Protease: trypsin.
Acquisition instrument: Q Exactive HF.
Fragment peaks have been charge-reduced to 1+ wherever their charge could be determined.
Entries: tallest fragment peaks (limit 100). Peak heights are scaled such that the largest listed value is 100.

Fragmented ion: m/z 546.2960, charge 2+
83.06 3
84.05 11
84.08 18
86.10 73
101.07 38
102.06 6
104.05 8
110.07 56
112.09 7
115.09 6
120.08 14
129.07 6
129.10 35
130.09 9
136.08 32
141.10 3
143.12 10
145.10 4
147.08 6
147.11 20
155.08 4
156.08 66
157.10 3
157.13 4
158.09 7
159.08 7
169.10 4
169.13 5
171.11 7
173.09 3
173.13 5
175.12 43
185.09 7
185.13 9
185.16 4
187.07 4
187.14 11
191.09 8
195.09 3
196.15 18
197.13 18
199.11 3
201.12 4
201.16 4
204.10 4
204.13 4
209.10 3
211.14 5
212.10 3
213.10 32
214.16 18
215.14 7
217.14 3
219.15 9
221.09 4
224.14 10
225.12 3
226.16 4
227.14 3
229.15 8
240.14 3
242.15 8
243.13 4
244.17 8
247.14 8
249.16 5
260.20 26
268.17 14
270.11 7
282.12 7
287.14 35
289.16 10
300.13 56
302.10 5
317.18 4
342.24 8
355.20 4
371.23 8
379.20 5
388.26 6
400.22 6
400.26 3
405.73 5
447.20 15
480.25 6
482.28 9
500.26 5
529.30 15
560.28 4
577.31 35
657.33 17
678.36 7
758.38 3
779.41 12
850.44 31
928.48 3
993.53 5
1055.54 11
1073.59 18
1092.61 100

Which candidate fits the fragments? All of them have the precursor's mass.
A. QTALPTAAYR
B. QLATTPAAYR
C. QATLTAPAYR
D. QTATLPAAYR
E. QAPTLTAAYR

Choose B, QLATTPAAYR. A count of matched b and y ions gives 3 for A, 8 for B, 4 for C, 4 for D and 2 for E.

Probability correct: 99%
Peaks accounted for:
175.12  y1 +R
480.25  y4 +AAY
577.31  y5 +P
289.16  y5²⁺
678.36  y6 +T
779.41  y7 +T
850.44  y8 +A
242.15  b2 +QL
158.09  y1-NH3
560.28  y5-NH3
224.14  b2-H2O
225.12  b2-NH3
101.07  a1
214.16  a2
240.14  int PAA
84.05  Q-NH3 immonium
86.10  L/I immonium
112.09  R-NH3 immonium
136.08  Y immonium